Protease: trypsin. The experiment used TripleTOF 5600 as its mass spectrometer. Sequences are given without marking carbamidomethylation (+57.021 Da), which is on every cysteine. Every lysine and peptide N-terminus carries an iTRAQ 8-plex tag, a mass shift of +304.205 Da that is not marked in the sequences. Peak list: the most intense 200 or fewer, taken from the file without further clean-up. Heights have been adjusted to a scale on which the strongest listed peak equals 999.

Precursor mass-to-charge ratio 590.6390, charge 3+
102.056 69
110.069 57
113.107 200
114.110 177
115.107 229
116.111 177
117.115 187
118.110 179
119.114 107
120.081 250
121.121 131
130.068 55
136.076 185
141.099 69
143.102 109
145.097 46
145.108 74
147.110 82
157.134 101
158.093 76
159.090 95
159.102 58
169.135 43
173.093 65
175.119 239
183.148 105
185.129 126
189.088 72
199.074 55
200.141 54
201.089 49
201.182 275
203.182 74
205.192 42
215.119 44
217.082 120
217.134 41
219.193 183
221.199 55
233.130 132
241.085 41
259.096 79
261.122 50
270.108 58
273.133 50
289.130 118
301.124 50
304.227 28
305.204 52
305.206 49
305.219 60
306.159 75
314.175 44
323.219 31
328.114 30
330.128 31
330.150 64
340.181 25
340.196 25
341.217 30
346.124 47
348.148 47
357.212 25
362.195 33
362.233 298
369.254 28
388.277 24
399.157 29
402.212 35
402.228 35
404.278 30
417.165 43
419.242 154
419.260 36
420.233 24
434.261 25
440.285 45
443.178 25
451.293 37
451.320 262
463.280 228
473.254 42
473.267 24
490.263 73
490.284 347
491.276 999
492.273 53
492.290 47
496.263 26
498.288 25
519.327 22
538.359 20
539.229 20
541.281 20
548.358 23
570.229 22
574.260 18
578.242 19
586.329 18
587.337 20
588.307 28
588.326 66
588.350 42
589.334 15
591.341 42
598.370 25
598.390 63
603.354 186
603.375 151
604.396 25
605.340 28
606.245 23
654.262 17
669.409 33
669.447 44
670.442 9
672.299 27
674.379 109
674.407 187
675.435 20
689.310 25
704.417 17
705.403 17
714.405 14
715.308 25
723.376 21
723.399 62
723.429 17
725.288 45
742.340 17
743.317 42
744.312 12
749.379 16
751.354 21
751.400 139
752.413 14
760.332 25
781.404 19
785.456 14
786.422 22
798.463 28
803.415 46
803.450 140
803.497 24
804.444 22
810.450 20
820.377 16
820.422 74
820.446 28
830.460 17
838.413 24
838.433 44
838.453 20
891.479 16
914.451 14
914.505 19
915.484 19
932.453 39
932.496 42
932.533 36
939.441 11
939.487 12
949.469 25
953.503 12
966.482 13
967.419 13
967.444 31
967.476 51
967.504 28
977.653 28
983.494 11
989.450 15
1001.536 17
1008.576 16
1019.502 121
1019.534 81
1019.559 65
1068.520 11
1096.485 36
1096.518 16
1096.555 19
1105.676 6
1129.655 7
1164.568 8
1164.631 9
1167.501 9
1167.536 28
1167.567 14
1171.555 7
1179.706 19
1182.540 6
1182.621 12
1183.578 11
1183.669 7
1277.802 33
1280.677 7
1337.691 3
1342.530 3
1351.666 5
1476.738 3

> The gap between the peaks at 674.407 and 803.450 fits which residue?
The observed gap, 129.043, agrees with the residue mass of glutamate (E), 129.043.

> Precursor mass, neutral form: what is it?
1768.895 Da, where the mass equals 3 times (m/z − 1.00728).

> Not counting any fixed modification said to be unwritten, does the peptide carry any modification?
None to report.

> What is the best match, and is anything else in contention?
GEPYSEEAIALMR [99%]

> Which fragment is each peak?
[(491.276, "b_2"), (490.284, "y_4"), (362.233, "b_1"), (175.119, "y_1"), (115.107, "reporter"), (463.280, "a_2"), (113.107, "reporter"), (674.407, "y_6"), (117.115, "reporter"), (136.076, "immonium Y"), (118.110, "reporter"), (114.110, "reporter"), (116.111, "reporter"), (419.242, "y_3"), (603.375, "y_5"), (803.450, "y_7"), (751.400, "b_4"), (121.121, "reporter"), (185.129, "int AI"), (217.082, "int SE"), (289.130, "y_2-NH3"), (119.114, "reporter"), (157.134, "int AI-CO"), (1019.534, "y_9"), (259.096, "int EE"), (158.093, "y_1-NH3"), (306.159, "y_2"), (820.422, "b_5-H2O"), (189.088, "int SE-CO"), (102.056, "immonium E"), (588.326, "b_3"), (173.093, "int EA-CO"), (723.399, "a_4"), (199.074, "int SE-H2O"), (967.476, "b_6"), (201.089, "int EA"), (838.433, "b_5"), (314.175, "int EAI"), (417.165, "int SEEA"), (932.496, "y_8"), (473.254, "y_4-NH3"), (241.085, "int EE-H2O"), (402.212, "y_3-NH3"), (402.228, "y_7^2+"), (369.254, "int AIAL"), (949.469, "b_6-H2O"), (473.267, "b_2-H2O"), (606.245, "int PYSEE"), (786.422, "y_7-NH3"), (915.484, "y_8-NH3"), (1096.518, "b_7"), (589.334, "b_3 iso1"), (1167.567, "b_8"), (1068.520, "a_7"), (1164.568, "y_10-H2O"), (1351.666, "b_10")]

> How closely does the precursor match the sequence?
The calculated m/z equals 590.6397; accordingly, the error equals -1.2 ppm.

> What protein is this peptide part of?
Ribonuclease (Ahy_A08g041069, A0A445C1J4), residues 628 to 640 (not unique: other genes encoding it, 1).

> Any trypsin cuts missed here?
It has none.

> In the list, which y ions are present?
y1, y2, y3, y4, y5, y6, y7, y8 and y9.